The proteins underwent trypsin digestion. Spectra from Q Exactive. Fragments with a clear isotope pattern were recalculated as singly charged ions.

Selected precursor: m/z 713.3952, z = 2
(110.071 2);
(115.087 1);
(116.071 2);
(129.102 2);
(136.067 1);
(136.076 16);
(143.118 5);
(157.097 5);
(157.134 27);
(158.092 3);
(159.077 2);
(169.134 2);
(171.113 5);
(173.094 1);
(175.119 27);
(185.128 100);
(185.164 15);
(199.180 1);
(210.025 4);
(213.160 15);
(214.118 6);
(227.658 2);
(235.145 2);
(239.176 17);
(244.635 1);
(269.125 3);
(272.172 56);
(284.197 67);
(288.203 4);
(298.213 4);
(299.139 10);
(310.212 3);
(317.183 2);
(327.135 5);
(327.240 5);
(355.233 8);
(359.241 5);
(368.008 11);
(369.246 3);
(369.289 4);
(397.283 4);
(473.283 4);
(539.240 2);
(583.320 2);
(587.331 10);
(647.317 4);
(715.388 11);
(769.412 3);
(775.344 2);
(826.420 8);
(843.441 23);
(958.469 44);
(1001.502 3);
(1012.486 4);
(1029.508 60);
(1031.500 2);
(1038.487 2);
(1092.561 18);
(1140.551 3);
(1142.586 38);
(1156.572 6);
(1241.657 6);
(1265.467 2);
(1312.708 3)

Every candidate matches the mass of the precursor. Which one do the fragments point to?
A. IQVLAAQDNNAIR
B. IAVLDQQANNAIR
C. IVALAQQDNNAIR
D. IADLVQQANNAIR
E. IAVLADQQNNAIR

Option E. Match counts for b and y ions: 6 for A, 12 for B, 12 for C, 8 for D and 15 for E.

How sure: confident
Assigned peaks:
  175.119 y_1
  288.203 y_2
  359.241 y_3
  473.283 y_4
  587.331 y_5
  715.388 y_6
  843.441 y_7
  958.469 y_8
  1029.508 y_9
  1142.586 y_10
  1241.657 y_11
  1312.708 y_12
  185.128 b_2
  284.197 b_3
  397.283 b_4
  158.092 y_1-NH3
  826.420 y_7-NH3
  1012.486 y_9-NH3
  157.134 a_2
  369.289 a_4
  143.118 internal-AV-CO
  171.113 internal-AV
  185.164 internal-VL-CO
  213.160 internal-VL
  355.233 internal-AVLA